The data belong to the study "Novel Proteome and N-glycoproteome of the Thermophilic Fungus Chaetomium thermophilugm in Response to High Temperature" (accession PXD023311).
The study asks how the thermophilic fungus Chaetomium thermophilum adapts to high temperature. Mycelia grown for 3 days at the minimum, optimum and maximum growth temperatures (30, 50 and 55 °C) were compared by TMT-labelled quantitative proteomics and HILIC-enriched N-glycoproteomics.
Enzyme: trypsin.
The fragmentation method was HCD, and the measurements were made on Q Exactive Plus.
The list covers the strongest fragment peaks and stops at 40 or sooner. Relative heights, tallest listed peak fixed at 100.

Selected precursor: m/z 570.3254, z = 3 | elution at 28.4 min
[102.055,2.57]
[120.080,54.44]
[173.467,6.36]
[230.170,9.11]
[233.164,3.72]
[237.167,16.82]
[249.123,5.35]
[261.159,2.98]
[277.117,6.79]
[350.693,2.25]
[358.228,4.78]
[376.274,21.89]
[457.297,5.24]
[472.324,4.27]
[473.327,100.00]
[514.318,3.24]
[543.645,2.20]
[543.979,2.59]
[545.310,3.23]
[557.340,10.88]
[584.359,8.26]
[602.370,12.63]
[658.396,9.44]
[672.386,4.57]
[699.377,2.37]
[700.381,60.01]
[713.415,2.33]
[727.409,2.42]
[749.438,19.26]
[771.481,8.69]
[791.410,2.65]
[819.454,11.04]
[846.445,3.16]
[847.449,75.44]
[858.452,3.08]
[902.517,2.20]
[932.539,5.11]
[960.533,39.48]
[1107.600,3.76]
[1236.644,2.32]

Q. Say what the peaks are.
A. 376.274 is y1; 473.327 is y2; 237.167 is y2 2+; 602.370 is y3; 749.438 is y4; 358.228 is b1; 457.297 is b2; 514.318 is b3; 700.381 is b5; 847.449 is b6; 960.533 is b7; 1107.600 is b8; 1236.644 is b9; 584.359 is y3-H2O; 672.386 is a5; 819.454 is a6; 932.539 is a7; 233.164 is int(FL-CO); 249.123 is int(EF-CO); 261.159 is int(FL); 277.117 is int(EF); 102.055 is E immonium; 120.080 is F immonium; 230.170 is intact tag

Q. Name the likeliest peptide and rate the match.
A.
1. [+229.1629]-QVGGEFLFEPK[+229.1629] (almost certain, 99%)

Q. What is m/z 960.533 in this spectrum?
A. m/z 960.533 represents b7, namely the first 7 residues (QVGGEFL), charge 1+.